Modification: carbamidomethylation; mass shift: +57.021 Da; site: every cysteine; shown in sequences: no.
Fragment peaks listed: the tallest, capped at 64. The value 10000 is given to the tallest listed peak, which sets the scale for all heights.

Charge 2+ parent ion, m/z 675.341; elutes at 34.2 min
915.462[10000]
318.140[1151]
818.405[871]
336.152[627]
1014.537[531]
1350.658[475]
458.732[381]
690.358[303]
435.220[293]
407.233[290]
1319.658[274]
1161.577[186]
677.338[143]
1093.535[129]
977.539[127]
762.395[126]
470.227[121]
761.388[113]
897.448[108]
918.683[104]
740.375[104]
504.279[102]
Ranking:
#1 TSFVPGAWLDTR, 0.99
PTMs: none
Chemical formula: C62H92N16O18
Explained intensity: 86%
Bonds covered: 7 of 11
From protein: FAD/NAD(P)-binding domain-containing protein (PDIGIT_LOCUS12401, A0A9W4UP32)
Position in protein: 270-281
Precursor neutral mass: 1348.667 Da
Termini: one end was not made by the enzyme
Annotated peaks:
318.140  b3-H2O
336.152  b3
435.220  b4
504.279  y4
690.358  y5
761.388  y6
818.405  y7
897.448  y8-H2O
915.462  y8
1014.537  y9
1161.577  y10

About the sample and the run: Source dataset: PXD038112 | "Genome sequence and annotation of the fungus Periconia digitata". Sample: Periconia digitata. Sample details: strain: Y3 (CNCM I-4278); material: mycelium. Proteins were cut into peptides with trypsin. Instrument used: timsTOF Pro.